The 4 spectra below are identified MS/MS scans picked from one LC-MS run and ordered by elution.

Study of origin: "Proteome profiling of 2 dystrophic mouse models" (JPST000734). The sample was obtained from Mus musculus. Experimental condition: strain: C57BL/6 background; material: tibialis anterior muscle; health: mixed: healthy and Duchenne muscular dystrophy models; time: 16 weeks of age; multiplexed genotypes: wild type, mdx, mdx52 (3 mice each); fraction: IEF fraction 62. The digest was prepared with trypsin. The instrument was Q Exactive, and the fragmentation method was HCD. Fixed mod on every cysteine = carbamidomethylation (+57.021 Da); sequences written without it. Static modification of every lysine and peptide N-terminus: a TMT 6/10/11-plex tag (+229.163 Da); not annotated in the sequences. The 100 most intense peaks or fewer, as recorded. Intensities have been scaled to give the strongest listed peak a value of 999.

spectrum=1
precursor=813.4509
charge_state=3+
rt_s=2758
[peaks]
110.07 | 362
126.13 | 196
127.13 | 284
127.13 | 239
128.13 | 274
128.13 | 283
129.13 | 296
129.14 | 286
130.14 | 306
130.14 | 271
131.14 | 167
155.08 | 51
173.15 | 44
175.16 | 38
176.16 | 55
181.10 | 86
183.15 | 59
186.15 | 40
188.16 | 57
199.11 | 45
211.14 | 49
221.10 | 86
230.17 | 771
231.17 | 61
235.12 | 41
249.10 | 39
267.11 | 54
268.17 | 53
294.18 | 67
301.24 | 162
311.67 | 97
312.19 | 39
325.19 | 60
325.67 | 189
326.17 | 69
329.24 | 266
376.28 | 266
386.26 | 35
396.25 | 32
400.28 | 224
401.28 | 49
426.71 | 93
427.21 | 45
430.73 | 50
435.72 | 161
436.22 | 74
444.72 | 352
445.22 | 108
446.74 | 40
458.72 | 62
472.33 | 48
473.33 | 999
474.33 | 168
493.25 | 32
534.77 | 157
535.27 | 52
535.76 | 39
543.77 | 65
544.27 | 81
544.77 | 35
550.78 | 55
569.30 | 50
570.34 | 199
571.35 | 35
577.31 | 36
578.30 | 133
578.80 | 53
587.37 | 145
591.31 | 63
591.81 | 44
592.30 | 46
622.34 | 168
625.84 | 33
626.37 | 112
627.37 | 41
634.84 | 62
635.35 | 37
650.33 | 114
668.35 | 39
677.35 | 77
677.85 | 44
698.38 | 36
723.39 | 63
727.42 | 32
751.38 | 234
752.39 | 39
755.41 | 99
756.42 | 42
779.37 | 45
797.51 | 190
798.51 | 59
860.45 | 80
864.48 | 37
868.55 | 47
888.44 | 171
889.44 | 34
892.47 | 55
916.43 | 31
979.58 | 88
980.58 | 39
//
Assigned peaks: 110.07 H immonium, 126.13 reporter ion, 127.13 reporter ion, 127.13 reporter ion, 128.13 reporter ion, 128.13 reporter ion, 129.13 reporter ion, 129.14 reporter ion, 130.14 reporter ion, 130.14 reporter ion, 131.14 reporter ion, 230.17 cleaved tag, 231.17 cleaved tag+i, 294.18 int PTL-H2O, 301.24 a1, 312.19 int PTL, 325.19 int PLN, 329.24 b1, 376.28 y1, 400.28 b2, 401.28 b2+i, 458.72 b6²⁺, 473.33 y2, 474.33 y2+i, 570.34 y3-NH3, 571.35 y3-NH3+i, 587.37 y3, 622.34 a4, 650.33 b4, 751.38 a5, 752.39 a5+i, 779.37 b5, 797.51 y5, 798.51 y5+i, 868.55 y6, 888.44 a6, 889.44 a6+i, 916.43 b6, 979.58 y7-H2O, 980.58 y7-H2O+i
Suggested sequence: VAPEEHPTLLTEAPLNPK with an aluminium ion in place of three protons (+23.958 Da); the site is not settled (90%)

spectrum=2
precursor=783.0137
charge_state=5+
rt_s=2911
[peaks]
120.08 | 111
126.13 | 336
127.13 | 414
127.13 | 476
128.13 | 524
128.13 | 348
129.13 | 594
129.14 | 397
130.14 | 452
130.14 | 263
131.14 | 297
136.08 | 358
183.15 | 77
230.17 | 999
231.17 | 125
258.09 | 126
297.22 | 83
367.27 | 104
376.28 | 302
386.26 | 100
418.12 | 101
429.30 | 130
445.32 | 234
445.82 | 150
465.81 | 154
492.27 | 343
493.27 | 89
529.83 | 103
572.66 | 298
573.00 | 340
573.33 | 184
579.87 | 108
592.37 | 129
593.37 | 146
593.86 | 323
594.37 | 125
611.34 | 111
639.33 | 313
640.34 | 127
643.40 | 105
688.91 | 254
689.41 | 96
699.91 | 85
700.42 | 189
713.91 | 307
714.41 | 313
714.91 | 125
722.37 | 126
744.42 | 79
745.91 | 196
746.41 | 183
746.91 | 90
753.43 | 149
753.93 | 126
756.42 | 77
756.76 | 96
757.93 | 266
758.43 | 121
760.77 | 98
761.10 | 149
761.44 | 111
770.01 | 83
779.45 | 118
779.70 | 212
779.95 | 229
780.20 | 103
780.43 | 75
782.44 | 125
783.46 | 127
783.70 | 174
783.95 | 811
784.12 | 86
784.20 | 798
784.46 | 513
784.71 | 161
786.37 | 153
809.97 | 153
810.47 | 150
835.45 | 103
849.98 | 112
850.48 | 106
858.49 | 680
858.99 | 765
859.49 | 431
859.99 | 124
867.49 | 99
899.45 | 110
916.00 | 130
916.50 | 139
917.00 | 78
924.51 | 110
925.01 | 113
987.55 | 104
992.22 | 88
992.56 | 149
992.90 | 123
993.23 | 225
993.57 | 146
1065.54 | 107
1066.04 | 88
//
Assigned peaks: 120.08 F immonium, 126.13 reporter ion, 127.13 reporter ion, 127.13 reporter ion, 128.13 reporter ion, 128.13 reporter ion, 129.13 reporter ion, 129.14 reporter ion, 130.14 reporter ion, 130.14 reporter ion, 131.14 reporter ion, 136.08 Y immonium, 230.17 cleaved tag, 231.17 cleaved tag+i, 297.22 y3³⁺, 367.27 y2²⁺, 376.28 y1, 418.12 int PCC, 445.32 y3²⁺, 445.82 y3²⁺+i, 492.27 b2, 493.27 b2+i, 572.66 y10³⁺, 573.00 y10³⁺+i, 573.33 y10³⁺+2i, 592.37 int YAK, 593.37 int YAK+i, 611.34 a3, 639.33 b3, 640.34 b3+i, 722.37 b4-CH4SO, 744.42 y8-H2O²⁺, 745.91 b8²⁺, 746.41 b8²⁺+i, 746.91 b8²⁺+2i, 758.43 int EDRK, 786.37 b4, 835.45 b5-CH4SO, 849.98 y10-NH3²⁺, 850.48 y10-NH3²⁺+i, 858.49 y10²⁺, 858.99 y10²⁺+i, 859.49 y10²⁺+2i, 859.99 y10²⁺+3i, 899.45 b5, 916.00 y11²⁺, 916.50 y11²⁺+i, 917.00 y11²⁺+2i
Suggested sequence: FDFM(+15.99)LYAKPCCAVDPIENEEDRKK as its M+3 isotope (99%)
Calculated monoisotopic mass: 3907.0130 Da
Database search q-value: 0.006
Order not fixed by the main ion series: F1-D2, Y6-K8, P9-V13, P15-D21

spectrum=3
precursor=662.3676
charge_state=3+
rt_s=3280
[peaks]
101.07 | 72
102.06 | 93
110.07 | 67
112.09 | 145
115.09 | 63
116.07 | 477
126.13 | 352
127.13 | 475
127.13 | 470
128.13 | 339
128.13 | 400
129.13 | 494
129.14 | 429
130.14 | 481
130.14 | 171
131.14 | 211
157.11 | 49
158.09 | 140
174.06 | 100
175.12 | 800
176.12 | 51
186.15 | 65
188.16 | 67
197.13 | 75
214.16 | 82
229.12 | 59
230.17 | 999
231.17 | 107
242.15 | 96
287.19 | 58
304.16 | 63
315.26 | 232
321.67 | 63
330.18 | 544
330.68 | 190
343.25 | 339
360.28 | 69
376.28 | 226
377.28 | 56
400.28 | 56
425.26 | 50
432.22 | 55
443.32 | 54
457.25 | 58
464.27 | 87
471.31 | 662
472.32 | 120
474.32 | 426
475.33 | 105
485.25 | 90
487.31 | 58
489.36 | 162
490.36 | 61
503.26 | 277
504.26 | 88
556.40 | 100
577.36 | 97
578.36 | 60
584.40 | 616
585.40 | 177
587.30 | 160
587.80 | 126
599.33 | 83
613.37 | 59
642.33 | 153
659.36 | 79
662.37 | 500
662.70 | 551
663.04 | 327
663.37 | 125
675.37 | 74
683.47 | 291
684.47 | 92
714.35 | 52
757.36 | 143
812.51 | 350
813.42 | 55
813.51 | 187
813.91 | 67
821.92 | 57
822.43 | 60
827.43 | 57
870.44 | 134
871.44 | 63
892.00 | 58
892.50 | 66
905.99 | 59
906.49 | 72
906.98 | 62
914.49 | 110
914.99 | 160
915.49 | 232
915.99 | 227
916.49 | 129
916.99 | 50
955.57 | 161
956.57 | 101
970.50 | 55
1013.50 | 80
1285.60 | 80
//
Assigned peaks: 101.07 Q immonium, 102.06 E immonium, 112.09 R-NH3 immonium, 126.13 reporter ion, 127.13 reporter ion, 127.13 reporter ion, 128.13 reporter ion, 128.13 reporter ion, 129.13 reporter ion, 129.14 reporter ion, 130.14 reporter ion, 130.14 reporter ion, 131.14 reporter ion, 157.11 y1-H2O, 158.09 y1-NH3, 175.12 y1, 176.12 y1+i, 214.16 int QL-CO, 229.12 int VE, 230.17 cleaved tag, 231.17 cleaved tag+i, 242.15 int QL, 304.16 y2, 315.26 a1, 321.67 y5-NH3²⁺, 330.18 y5²⁺, 330.68 y5²⁺+i, 343.25 b1, 432.22 y3, 443.32 a2, 471.31 b2, 472.32 b2+i, 485.25 y4-H2O, 503.26 y4, 504.26 y4+i, 556.40 a3, 584.40 b3, 585.40 b3+i, 587.30 y9²⁺, 587.80 y9²⁺+i, 642.33 y5-NH3, 659.36 y5, 662.37 precursor³⁺, 662.70 precursor³⁺+i, 663.04 precursor³⁺+2i, 663.37 precursor³⁺+3i, 683.47 b4, 684.47 b4+i, 757.36 y6-NH3, 812.51 b5, 813.42 y13-NH3²⁺, 813.51 b5+i, 813.91 y13-NH3²⁺+i, 821.92 y13²⁺, 822.43 y13²⁺+i, 870.44 y7-NH3, 871.44 y7-NH3+i, 905.99 b13²⁺, 906.49 b13²⁺+i, 906.98 b13²⁺+2i, 955.57 b6, 956.57 b6+i, 1013.50 y8-NH3, 1285.60 y10-NH3
Suggested sequence: IQLVEE(+14.02)E(+14.02)LDRAQER (90%)
Calculated monoisotopic mass: 1984.0792 Da
Order not fixed by the main ion series: E7-D9

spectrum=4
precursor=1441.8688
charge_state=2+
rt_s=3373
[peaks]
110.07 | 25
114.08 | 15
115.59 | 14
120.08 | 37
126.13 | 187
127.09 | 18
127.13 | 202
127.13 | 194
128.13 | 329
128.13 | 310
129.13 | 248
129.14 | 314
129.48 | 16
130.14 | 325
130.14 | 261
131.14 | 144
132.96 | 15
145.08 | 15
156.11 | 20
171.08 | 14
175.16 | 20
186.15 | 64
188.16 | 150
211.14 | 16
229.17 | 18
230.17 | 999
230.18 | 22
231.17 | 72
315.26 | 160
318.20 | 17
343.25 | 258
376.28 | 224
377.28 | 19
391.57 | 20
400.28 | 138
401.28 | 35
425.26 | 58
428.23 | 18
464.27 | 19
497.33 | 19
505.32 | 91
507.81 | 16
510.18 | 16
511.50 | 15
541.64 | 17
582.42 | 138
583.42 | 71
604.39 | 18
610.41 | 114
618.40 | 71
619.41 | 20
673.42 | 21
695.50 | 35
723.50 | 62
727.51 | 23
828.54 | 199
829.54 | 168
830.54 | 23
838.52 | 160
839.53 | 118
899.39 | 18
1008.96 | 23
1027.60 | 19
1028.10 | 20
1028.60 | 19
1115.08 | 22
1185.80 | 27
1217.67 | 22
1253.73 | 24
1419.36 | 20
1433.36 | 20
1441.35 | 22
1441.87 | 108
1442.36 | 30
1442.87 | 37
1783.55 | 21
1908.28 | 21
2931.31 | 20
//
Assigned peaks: 126.13 reporter ion, 127.13 reporter ion, 127.13 reporter ion, 128.13 reporter ion, 128.13 reporter ion, 129.13 reporter ion, 129.14 reporter ion, 130.14 reporter ion, 130.14 reporter ion, 131.14 reporter ion, 211.14 int PI, 230.17 cleaved tag, 231.17 cleaved tag+i, 315.26 a1, 343.25 b1, 376.28 y1, 377.28 y1+i, 400.28 b2, 401.28 b2+i, 497.33 b3, 505.32 y2, 582.42 a4, 583.42 a4+i, 610.41 b4, 618.40 y3, 619.41 y3+i, 695.50 a5, 723.50 b5, 828.54 y5, 829.54 y5+i, 830.54 y5+2i, 838.52 b6, 839.53 b6+i, 1027.60 b15²⁺, 1028.10 b15²⁺+i, 1028.60 b15²⁺+2i, 1185.80 y6, 1253.73 b10
Suggested sequence: IGPILDNSTLQSEVKPILEK as its M+1 isotope (99%)
Calculated monoisotopic mass: 2880.7144 Da
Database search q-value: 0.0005
Order not fixed by the main ion series: N7-L10, Q11-V14, P16-I17